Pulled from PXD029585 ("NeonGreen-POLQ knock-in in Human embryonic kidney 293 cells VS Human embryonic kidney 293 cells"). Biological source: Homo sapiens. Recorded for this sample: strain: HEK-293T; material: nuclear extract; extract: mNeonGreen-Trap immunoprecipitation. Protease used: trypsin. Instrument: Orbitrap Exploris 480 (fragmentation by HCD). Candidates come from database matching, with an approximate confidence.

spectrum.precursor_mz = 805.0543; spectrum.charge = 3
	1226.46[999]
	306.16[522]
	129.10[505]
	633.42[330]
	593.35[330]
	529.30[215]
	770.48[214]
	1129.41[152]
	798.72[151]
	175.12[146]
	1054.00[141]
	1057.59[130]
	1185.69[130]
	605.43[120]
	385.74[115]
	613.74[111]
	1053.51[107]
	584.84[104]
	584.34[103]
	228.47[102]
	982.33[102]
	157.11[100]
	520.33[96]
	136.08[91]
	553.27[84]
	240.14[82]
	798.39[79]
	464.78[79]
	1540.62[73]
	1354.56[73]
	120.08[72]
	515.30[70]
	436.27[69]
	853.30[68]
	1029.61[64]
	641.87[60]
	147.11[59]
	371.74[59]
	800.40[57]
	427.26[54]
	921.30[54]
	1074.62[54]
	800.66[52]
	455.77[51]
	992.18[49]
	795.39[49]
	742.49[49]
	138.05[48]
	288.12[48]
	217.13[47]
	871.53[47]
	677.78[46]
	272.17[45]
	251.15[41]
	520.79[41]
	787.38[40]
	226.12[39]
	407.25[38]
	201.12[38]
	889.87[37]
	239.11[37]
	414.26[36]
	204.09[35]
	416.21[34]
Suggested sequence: RHILIHTGEKPFECDICDMR
ID confidence: very strong
Not ruled out: -
Chemical formula: C103H165N31O30S3 | Share of listed intensity explained: 44% | Backbone bonds with an ion: 10 of 19 | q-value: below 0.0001 | Source protein: Zinc finger protein 740 (ZNF740, Q8NDX6) | Residues: 118-137 | Species: Homo sapiens | Precursor neutral mass: 2412.141 Da
Peak annotations:
	1226.46[999] = ?
	306.16[522] = y2
	129.10[505] = ?
	633.42[330] = b5
	593.35[330] = b10^2
	529.30[215] = b9^2
	770.48[214] = b6
	1129.41[152] = ?
	798.72[151] = ?
	175.12[146] = y1
	1054.00[141] = ?
	1057.59[130] = b9
	1185.69[130] = b10
	605.43[120] = a5
	385.74[115] = b6^2
	613.74[111] = ?
	1053.51[107] = ?
	584.84[104] = b10-NH3^2
	584.34[103] = b10-H2O^2
	228.47[102] = ?
	982.33[102] = ?
	157.11[100] = y1-H2O
	520.33[96] = ?
	136.08[91] = ?
	553.27[84] = ?
	240.14[82] = ?
	798.39[79] = ?
	464.78[79] = b8^2
	1540.62[73] = ?
	1354.56[73] = ?
	120.08[72] = immonium F
	515.30[70] = ?
	436.27[69] = b7^2
	853.30[68] = ?
	1029.61[64] = ?
	641.87[60] = b11^2
	147.11[59] = ?
	371.74[59] = ?
	800.40[57] = ?
	427.26[54] = b7-H2O^2
	921.30[54] = ?
	1074.62[54] = ?
	800.66[52] = ?
	455.77[51] = b8-H2O^2
	992.18[49] = ?
	795.39[49] = ?
	742.49[49] = ?
	138.05[48] = ?
	288.12[48] = internal TGE
	217.13[47] = ?
	871.53[47] = b7
	677.78[46] = ?
	272.17[45] = ?
	251.15[41] = internal HI
	520.79[41] = b9-NH3^2
	787.38[40] = ?
	226.12[39] = ?
	407.25[38] = b3
	201.12[38] = ?
	889.87[37] = ?
	239.11[37] = internal HT
	414.26[36] = ?
	204.09[35] = ?
	416.21[34] = internal TGEK